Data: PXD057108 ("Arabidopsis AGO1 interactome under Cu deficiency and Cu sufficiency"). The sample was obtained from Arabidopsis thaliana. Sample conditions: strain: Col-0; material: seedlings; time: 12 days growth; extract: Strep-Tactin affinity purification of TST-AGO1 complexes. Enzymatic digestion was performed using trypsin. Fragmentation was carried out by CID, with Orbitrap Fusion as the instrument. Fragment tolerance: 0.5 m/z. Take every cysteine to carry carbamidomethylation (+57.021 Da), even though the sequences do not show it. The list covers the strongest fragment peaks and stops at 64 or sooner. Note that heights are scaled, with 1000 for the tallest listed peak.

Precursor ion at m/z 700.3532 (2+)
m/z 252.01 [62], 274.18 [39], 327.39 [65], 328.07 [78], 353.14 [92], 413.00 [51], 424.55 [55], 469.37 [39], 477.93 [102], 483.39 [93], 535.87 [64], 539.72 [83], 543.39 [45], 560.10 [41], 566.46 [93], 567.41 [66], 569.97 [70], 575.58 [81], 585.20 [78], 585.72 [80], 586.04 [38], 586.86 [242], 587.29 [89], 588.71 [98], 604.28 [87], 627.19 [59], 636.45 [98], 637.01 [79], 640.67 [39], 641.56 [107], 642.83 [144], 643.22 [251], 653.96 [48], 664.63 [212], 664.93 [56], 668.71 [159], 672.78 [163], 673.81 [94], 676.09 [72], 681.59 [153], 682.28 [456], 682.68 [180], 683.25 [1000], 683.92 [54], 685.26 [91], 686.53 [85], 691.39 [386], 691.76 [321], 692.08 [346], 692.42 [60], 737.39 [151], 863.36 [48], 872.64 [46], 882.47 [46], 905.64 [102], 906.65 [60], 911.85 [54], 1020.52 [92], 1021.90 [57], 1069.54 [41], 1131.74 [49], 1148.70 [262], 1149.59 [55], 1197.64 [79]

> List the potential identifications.
NHQDTITTQSVR
Est. probability: 99%

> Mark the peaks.
m/z 252.01: b2
m/z 274.18: y2
m/z 691.76: p-H2O++
m/z 905.64: y8
m/z 906.65: y8 M+1
m/z 1020.52: y9
m/z 1131.74: y10-NH3
m/z 1148.70: y10
m/z 1149.59: y10 M+1
m/z 1197.64: a11